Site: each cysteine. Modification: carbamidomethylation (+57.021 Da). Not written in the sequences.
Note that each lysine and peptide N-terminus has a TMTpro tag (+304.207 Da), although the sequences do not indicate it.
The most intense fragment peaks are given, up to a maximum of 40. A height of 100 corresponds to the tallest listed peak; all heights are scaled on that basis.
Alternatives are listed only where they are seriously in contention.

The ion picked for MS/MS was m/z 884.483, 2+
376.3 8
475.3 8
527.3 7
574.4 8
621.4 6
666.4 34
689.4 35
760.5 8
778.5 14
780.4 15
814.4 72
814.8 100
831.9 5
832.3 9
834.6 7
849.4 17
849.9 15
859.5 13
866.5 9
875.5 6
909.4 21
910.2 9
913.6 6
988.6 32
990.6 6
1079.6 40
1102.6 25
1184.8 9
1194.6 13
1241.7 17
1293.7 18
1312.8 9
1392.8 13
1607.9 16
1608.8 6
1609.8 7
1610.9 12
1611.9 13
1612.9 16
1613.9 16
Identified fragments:
ion	m/z
y6	666.4
y9	909.4
y11	1079.6
y12	1194.6
y13	1293.7
y14	1392.8
b1	376.3
b2	475.3
b3	574.4
b4	689.4
b5	760.5
b6	859.5
b9	1102.6
y8-H2O	834.6
y10-H2O	990.6
prec-H2O++	875.5
Shortlist:
#1 AVVDAVGADSGYLAR (confidence 0.99)
Modifications: only the fixed ones; Calculated monoisotopic mass: 1766.9488 Da; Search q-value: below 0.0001; Protein's organism: Streptomyces formicae; Neutral mass: 1766.951 Da; Order taken from the database: G7-D9, S10-R15

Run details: Taxon: Streptomyces formicae. The peptides come from proteins digested with trypsin. Instrument and fragmentation method: Orbitrap Eclipse, CID. Fragments were measured at unit resolution, so match them within 0.5 m/z.